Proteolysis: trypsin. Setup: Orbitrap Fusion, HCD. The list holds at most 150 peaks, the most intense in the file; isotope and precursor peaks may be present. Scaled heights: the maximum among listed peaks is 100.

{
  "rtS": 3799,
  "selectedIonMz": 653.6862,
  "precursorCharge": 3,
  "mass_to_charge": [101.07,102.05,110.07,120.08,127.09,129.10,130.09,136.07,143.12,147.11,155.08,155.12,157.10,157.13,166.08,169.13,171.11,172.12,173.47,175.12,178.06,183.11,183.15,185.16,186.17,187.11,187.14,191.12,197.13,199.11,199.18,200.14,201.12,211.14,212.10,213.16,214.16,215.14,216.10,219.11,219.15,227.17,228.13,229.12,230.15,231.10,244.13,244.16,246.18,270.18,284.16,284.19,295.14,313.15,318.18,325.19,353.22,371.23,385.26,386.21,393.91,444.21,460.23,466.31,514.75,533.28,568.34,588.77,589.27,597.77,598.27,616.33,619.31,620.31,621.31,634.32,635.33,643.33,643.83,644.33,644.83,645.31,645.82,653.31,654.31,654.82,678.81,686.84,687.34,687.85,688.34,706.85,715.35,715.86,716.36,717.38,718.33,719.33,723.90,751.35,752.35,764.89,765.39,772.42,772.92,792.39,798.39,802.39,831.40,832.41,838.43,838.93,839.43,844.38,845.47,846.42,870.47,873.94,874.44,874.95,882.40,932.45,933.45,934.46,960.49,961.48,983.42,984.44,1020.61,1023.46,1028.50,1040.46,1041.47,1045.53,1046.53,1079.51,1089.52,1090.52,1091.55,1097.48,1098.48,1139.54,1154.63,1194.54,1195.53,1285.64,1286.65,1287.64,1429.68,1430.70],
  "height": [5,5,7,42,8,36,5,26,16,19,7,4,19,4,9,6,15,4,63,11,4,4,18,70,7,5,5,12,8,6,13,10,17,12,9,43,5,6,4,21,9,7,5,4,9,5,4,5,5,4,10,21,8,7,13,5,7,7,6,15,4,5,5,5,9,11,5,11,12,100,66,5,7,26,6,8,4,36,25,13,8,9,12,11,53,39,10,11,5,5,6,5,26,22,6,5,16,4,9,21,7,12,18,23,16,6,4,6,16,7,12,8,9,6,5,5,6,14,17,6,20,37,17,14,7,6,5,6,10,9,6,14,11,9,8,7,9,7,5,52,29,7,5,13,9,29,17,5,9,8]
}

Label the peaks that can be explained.
| m/z | ion |
|---|---|
| 147.11 | y1 +K |
| 246.18 | y2 +V |
| 845.47 | y7 |
| 960.49 | y8 +D |
| 1089.52 | y9 +E |
| 1285.64 | y11 +PV |
| 643.33 | y11++ |
| 686.84 | y12++ +S |
| 715.35 | y13++ +G |
| 764.89 | y14++ +V |
| 838.43 | y15++ +F |
| 873.94 | y16++ +A |
| 213.16 | b2 +IV |
| 284.19 | b3 +A |
| 129.10 | y1-H2O |
| 130.09 | y1-NH3 |
| 634.32 | y11-H2O++ |
| 185.16 | a2 |
| 244.13 | internal-VGS |
| 284.16 | internal-SPV |
| 318.18 | internal-VAF |
| 102.05 | E immonium |
| 120.08 | F immonium |
| 186.17 | a2 isotope |
| 214.16 | b2 isotope |
| 643.83 | y11++ isotope |
| 644.33 | y11++ 2nd isotope |
| 644.83 | y11++ 3rd isotope |
| 687.34 | y12++ isotope |
| 687.85 | y12++ 2nd isotope |
| 715.86 | y13++ isotope |
| 716.36 | y13++ 2nd isotope |
| 765.39 | y14++ isotope |
| 838.93 | y15++ isotope |
| 839.43 | y15++ 2nd isotope |
| 874.44 | y16++ isotope |
| 874.95 | y16++ 2nd isotope |
| 1090.52 | y9 isotope |
| 1286.65 | y11 isotope |
| 1287.64 | y11 2nd isotope |

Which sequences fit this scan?
IVAFVGSPVEDNEKDLVK
Match confidence: secure, 99%
Probable second peptide in the scan: LPGGTMMSFPNR/2 at m/z 654.31, with y1 175.12, b2 211.14, b4 325.19, y3 386.21, y4 533.28, y5 620.31, y6 751.35, y9 1040.46, y10 1097.48